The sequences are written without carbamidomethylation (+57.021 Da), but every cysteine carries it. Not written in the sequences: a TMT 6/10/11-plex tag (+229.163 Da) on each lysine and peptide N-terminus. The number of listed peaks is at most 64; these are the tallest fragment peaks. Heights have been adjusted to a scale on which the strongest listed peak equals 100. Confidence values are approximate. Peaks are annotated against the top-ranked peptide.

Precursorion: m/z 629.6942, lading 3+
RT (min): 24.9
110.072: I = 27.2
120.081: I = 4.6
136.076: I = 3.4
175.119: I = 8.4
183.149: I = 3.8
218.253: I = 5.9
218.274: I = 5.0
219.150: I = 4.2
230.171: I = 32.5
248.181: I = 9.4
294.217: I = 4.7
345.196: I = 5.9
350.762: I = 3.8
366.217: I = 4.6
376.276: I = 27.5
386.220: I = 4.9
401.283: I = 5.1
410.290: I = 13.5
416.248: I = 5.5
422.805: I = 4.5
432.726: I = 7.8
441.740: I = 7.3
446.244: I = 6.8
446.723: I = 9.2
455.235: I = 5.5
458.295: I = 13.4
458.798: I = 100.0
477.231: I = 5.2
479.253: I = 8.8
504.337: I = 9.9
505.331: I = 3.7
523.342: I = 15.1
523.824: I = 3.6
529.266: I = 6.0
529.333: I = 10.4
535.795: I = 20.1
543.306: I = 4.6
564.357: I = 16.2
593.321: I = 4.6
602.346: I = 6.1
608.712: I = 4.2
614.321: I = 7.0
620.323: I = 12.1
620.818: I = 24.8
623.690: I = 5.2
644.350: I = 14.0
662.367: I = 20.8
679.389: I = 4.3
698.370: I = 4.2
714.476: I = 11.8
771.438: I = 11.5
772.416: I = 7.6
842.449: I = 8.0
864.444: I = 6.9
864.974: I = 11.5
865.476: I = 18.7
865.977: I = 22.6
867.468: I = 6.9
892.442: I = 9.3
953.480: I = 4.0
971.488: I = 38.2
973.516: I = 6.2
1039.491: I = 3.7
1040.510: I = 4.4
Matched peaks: imm. Y (136.076), tag ion (230.171), b1^2 (294.217), b2^2 (350.762), y1 (376.276), b3^2 (401.283), b4^2 (458.798), y3 (564.357), p-H2O^3 (623.690), b7^2 (662.367), y4 (679.389), y5 (842.449), y6-H2O (953.480), y6 (971.488)
Possible identities:
- KLTDEYDSTK 99%
Chemical formula: C75[13C]12H142N15[15N]3O27 | Theoretical neutral mass: 1886.0605 Da | Intensity explained: 38% | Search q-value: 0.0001 | Observed mass: 1886.061 Da | Order not fixed by the main ion series: S8-T9

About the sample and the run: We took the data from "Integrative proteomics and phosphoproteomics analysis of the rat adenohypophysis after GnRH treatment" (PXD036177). Taxonomy: Rattus norvegicus. Experimental condition: material: adenohypophysis; multiplexed conditions: negative control and GnRH (gonadorelin) treated. The digesting enzyme was trypsin. MS instrument: Q Exactive HF | fragmentation: HCD.